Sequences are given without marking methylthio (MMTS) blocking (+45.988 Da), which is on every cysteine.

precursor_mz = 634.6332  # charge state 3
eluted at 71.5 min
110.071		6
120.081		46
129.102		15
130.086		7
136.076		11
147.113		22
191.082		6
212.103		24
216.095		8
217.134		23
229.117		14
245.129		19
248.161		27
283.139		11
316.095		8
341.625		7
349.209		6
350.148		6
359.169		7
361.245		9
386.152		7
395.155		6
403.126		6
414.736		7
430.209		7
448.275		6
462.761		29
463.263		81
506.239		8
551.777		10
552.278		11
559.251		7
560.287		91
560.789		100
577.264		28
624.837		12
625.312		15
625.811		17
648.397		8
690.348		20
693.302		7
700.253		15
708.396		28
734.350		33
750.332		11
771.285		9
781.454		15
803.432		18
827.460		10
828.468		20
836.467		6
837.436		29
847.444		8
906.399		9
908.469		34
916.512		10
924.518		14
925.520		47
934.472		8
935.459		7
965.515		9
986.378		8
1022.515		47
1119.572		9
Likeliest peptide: HCASPSAASQLILPDSMK - fairly confident, 90%
Modified residues: only the fixed ones; Monoisotopic mass: 1900.8845 Da; Share of listed intensity explained: 15%; Bond coverage: 7 of 17; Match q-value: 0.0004; Order not fixed by the main ion series: H1-A7, S9-Q10, P14-M17
Annotated peaks: y5 577.26 | y1 147.11 | y6 690.35 | y7 803.43 | y1-H2O 129.10 | b7 700.25 | y8 916.51 | b8 771.29 | b10 986.38 | b8 2+ 386.15 | y1-NH3 130.09 | b7-H2O 2+ 341.63 | y5-H2O 559.25 | immonium H 110.07

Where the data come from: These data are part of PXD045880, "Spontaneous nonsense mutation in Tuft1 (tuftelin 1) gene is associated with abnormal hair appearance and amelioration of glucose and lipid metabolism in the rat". Sample from Rattus norvegicus. Experimental condition: strain: BXH6 recombinant inbred; material: liver; genotype: wild type. The digesting enzyme was trypsin. Mass spectrometer Orbitrap Exploris 480, fragmentation HCD.